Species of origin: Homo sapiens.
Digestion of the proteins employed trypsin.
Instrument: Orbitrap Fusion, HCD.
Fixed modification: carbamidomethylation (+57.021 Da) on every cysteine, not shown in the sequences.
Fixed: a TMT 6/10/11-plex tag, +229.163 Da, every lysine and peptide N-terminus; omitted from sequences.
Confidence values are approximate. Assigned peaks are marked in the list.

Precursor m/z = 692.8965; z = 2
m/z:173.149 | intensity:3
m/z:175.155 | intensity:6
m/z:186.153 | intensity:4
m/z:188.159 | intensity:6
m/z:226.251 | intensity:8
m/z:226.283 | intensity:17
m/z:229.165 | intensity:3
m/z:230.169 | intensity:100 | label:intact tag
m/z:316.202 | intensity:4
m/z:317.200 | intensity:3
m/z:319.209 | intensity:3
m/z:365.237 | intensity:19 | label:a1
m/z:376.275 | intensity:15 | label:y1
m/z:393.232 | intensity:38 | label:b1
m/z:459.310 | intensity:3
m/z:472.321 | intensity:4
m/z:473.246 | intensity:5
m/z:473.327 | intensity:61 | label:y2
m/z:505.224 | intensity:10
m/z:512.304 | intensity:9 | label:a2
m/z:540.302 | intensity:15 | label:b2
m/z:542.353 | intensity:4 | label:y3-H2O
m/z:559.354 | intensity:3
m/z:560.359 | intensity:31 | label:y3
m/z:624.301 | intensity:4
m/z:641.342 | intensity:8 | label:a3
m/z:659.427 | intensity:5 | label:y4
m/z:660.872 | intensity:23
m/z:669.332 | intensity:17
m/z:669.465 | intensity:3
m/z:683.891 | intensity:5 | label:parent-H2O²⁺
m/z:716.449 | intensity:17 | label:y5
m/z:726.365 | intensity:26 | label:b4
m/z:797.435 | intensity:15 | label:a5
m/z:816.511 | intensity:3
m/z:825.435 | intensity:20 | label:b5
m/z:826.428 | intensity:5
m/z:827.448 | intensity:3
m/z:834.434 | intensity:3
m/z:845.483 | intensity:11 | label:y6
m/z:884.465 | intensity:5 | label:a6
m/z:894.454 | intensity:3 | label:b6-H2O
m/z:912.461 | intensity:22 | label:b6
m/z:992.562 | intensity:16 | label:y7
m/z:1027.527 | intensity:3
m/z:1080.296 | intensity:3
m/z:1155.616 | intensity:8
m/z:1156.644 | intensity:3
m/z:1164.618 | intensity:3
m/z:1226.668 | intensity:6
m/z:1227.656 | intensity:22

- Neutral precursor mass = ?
  The m/z less the proton mass (1.00728), all multiplied by 2, is 1383.778 Da.

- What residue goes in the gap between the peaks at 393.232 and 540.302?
  Here the gap is 147.070, a match for phenylalanine (F) with its residue mass of 147.068.

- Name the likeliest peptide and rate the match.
    YFEGVSPK: 0.99

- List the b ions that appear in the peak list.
  b1, b2, b4, b5 and b6.